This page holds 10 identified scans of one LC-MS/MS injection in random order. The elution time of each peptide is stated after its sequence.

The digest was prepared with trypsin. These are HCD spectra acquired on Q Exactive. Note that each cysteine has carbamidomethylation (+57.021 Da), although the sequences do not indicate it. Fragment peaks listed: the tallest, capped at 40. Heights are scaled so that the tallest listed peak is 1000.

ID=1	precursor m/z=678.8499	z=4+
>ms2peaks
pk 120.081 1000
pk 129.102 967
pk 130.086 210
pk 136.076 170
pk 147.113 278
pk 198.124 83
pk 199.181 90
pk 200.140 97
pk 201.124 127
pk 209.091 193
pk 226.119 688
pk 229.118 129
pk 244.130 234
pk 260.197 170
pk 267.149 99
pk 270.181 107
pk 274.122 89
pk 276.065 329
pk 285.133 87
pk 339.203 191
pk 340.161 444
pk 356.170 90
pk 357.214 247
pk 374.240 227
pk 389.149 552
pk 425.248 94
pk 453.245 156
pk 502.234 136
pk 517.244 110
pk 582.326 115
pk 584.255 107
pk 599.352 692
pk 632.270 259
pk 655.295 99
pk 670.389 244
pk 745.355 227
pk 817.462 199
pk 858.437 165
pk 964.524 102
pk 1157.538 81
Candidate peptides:
1. DKLCDLLVANNHFAHFFAPQNLK (0.99)
Matched peaks: F immonium 120.081, y1-H2O 129.102, y1-NH3 130.086, y1 147.113, int. DL-CO 201.124, b2-H2O 226.119, int. DL 229.118, b2 244.130, y2 260.197, int. LC 274.122, int. CD 276.065, int. HF 285.133, b3-H2O 339.203, int. PQN 340.161, int. HFA 356.170, b3 357.214, y3 374.240, int. LCD 389.149, int. PQNL 453.245, int. LCDL 502.234, b4 517.244, y5-NH3 582.326, y5 599.352, b5 632.270, y6 670.389, b6 745.355, y7 817.462, b7 858.437, y8 964.524
tR = 76.4 min

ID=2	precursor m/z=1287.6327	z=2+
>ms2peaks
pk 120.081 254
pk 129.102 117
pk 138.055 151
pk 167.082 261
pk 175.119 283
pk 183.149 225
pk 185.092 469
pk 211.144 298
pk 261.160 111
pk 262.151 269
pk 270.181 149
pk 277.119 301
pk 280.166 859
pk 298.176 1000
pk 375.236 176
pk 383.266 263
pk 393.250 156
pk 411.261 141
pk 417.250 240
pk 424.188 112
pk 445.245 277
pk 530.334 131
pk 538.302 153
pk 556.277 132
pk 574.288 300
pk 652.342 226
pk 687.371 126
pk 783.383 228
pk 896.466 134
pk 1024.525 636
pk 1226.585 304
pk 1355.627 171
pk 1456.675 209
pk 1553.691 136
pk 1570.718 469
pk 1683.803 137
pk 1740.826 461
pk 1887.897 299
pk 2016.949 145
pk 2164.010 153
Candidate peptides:
1. IPSIFEFGINTESDQLMNYISR (0.99)
Matched peaks: F immonium 120.081, int. PS-H2O 167.082, y1 175.119, a2 183.149, int. PS 185.092, b2 211.144, int. IF 261.160, y2 262.151, a3 270.181, int. FE 277.119, b3-H2O 280.166, b3 298.176, y3 375.236, a4 383.266, b4-H2O 393.250, b4 411.261, int. FEF 424.188, int. PSIF 445.245, y4 538.302, int. PSIFE 574.288, y5 652.342, b6 687.371, y6 783.383, y7 896.466, y8 1024.525, y10 1226.585, y11 1355.627, y12 1456.675, y13-NH3 1553.691, y13 1570.718, y14 1683.803, y15 1740.826, y16 1887.897, y17 2016.949, y18 2164.010
tR = 81.3 min

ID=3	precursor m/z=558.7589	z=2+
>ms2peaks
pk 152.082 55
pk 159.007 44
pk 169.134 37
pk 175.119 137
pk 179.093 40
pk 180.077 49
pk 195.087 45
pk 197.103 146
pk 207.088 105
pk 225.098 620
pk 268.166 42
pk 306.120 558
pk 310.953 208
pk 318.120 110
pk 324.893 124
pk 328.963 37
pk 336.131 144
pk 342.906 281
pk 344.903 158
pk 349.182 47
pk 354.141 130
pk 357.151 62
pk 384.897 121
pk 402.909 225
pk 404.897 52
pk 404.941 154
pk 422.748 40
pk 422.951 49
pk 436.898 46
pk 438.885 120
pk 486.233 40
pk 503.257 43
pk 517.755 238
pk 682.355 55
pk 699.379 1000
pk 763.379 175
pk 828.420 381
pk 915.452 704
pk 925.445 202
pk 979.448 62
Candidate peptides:
1. HSEPVAM[+15.9949]SSR (0.99)
Matched peaks: y1 175.119, a2 197.103, b2-H2O 207.088, b2 225.098, int. PVA 268.166, b3-H2O 336.131, y3 349.182, b3 354.141, y5-CH4SO 503.257, y7-CH4SO 699.379, y7 763.379, y8-CH4SO 828.420, y9-CH4SO 915.452, y9 979.448
tR = 17.8 min

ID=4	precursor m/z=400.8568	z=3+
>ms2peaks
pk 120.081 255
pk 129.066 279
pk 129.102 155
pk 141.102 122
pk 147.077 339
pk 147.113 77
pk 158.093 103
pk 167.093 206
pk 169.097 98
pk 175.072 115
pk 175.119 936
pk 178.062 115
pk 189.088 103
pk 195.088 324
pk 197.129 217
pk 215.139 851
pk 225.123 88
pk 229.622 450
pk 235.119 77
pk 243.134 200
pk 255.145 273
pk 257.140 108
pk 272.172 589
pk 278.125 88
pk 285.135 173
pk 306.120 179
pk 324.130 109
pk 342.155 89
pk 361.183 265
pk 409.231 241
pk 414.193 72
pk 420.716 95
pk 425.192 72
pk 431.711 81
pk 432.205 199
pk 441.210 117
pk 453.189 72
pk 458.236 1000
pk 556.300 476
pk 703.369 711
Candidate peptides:
1. SSEGHFFHPR (0.99)
Matched peaks: F immonium 120.081, a2 147.077, y1-NH3 158.093, int. GH-CO 167.093, b2 175.072, y1 175.119, int. GH 195.088, int. HP 235.119, y2-NH3 255.145, int. HF-CO 257.140, y2 272.172, int. HF 285.135, int. EGH-H2O 306.120, int. EGH 324.130, int. GHF 342.155, y3 409.231, y6^2+ 420.716, int. HFF 432.205, y4 556.300, y5 703.369
tR = 28.7 min

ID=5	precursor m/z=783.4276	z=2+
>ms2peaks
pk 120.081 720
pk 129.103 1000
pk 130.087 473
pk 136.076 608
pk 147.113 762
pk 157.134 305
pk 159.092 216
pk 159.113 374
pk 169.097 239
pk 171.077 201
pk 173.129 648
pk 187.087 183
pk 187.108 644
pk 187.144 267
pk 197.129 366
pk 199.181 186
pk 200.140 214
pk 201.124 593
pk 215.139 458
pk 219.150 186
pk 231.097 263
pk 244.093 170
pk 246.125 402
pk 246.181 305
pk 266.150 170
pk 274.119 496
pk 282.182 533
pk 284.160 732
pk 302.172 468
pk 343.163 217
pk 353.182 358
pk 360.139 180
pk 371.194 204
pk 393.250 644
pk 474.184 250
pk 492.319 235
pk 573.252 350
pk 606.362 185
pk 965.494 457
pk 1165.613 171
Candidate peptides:
1. VSITSITEENVFVK (0.99)
Matched peaks: F immonium 120.081, y1-H2O 129.103, y1-NH3 130.087, y1 147.113, a2 159.113, b2-H2O 169.097, b2 187.108, y2 246.181, b3-H2O 282.182, int. SIT-H2O 284.160, int. SIT 302.172, int. ENV 343.163, int. TEE 360.139, y3 393.250, int. TEEN 474.184, y4 492.319, y5 606.362, y8 965.494, y10 1165.613
tR = 75.4 min

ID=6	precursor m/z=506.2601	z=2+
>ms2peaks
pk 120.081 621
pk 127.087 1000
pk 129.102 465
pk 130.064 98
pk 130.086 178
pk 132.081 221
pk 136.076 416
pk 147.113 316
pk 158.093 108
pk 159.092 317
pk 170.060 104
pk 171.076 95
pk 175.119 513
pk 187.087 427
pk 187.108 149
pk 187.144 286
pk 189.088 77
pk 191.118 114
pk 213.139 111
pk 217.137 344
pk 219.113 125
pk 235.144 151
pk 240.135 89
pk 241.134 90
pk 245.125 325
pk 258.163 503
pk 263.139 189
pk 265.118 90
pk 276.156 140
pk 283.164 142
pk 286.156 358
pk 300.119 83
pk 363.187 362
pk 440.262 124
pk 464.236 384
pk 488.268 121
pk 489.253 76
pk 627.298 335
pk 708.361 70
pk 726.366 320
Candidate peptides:
1. VWVYTSEK (0.99)
Matched peaks: y1-H2O 129.102, y1-NH3 130.086, Y immonium 136.076, y1 147.113, W immonium 159.092, a2 258.163, y2 276.156, b2 286.156, y3 363.187, y4 464.236, y5 627.298, y6-H2O 708.361, y6 726.366
tR = 43.5 min

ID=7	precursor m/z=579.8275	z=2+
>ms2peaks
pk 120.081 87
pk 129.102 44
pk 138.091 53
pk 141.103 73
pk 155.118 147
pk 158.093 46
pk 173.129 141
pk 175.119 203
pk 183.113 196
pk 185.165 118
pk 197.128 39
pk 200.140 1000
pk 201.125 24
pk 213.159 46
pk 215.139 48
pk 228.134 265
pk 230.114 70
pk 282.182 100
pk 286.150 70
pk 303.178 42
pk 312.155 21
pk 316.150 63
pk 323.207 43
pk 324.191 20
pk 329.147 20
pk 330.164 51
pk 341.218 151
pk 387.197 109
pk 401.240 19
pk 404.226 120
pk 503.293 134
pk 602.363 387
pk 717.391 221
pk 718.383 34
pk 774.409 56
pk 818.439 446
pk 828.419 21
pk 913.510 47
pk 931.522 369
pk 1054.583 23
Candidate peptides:
1. NLLTDVVTQR (0.99)
Matched peaks: y1-NH3 158.093, int. VT-CO 173.129, y1 175.119, int. VT-H2O 183.113, int. LT-H2O 197.128, a2 200.140, int. VT 201.125, int. LT 215.139, b2 228.134, int. TQ 230.114, y2-NH3 286.150, y2 303.178, int. LTD-H2O 312.155, int. TDV 316.150, b3-H2O 323.207, b3-NH3 324.191, int. LTD 330.164, b3 341.218, y3-NH3 387.197, y3 404.226, y4 503.293, y5 602.363, y6 717.391, y7 818.439, y8-H2O 913.510, y8 931.522
tR = 68.6 min

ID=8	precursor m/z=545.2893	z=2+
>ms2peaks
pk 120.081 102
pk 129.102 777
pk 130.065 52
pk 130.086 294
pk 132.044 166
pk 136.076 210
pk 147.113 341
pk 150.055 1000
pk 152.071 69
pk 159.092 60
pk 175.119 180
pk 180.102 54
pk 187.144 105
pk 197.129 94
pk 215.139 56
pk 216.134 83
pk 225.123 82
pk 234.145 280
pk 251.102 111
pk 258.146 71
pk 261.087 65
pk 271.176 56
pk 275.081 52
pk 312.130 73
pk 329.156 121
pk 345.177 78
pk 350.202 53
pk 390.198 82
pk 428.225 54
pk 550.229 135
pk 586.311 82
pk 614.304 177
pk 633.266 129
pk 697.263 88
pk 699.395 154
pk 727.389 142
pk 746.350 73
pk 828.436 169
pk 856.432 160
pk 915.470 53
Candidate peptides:
1. GDRVWLESK (0.99)
Matched peaks: y1-H2O 129.102, y1-NH3 130.086, y1 147.113, W immonium 159.092, y2-H2O 216.134, y2 234.145, b3-NH3 312.130, b3 329.156, y3-H2O 345.177, b4 428.225, a5 586.311, b5 614.304, a6 699.395, b6 727.389, a7 828.436, b7 856.432
tR = 36.3 min

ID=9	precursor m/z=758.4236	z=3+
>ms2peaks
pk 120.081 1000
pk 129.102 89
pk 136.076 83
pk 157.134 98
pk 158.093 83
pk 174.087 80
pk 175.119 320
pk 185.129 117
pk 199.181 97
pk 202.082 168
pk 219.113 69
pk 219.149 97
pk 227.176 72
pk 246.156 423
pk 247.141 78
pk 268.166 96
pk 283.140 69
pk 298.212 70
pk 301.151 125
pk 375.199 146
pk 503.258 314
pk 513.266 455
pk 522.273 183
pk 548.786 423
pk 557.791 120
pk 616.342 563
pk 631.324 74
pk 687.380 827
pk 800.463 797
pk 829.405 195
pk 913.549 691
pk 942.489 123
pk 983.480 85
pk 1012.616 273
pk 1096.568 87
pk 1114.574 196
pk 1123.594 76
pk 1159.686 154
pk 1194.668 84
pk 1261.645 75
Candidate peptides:
1. NSVEKEAALTAFVLIALQEAR (0.99)
Matched peaks: F immonium 120.081, int. AL-CO 157.134, y1-NH3 158.093, a2 174.087, y1 175.119, int. AL 185.129, int. LI-CO 199.181, b2 202.082, int. AF 219.113, int. LI 227.176, y2 246.156, b3-H2O 283.140, int. LIA 298.212, b3 301.151, y3 375.199, y4 503.258, b10-H2O^2+ 513.266, b10^2+ 522.273, b11-H2O^2+ 548.786, b11^2+ 557.791, y5 616.342, b12^2+ 631.324, y6 687.380, y7 800.463, b8 829.405, y8 913.549, b9 942.489, y9 1012.616, b11-H2O 1096.568, b11 1114.574, y10 1159.686, b12 1261.645
tR = 81.0 min

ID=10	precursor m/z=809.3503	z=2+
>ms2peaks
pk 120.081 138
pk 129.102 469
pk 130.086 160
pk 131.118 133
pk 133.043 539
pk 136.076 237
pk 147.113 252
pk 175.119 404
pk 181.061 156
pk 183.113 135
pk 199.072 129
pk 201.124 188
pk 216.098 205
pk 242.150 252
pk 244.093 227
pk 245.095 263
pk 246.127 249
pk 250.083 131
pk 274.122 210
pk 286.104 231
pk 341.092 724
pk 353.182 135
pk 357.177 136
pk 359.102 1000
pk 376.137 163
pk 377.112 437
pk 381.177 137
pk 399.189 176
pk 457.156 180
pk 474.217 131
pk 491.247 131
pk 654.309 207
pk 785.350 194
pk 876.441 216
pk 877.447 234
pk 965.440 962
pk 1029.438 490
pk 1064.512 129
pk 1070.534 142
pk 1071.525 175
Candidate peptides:
1. ESCLVPM[+15.9949]MYQESK (0.95)
Matched peaks: y1-H2O 129.102, y1-NH3 130.086, C(cam) immonium 133.043, Y immonium 136.076, y1 147.113, b2-H2O 199.072, b3-H2O 359.102, int. PM[+15.9949]M 376.137, b3 377.112, y4-NH3 474.217, y4 491.247, y5 654.309, y6 785.350, y8-CH4SO 965.440, y8 1029.438, y9-CH4SO 1064.512
tR = 56.3 min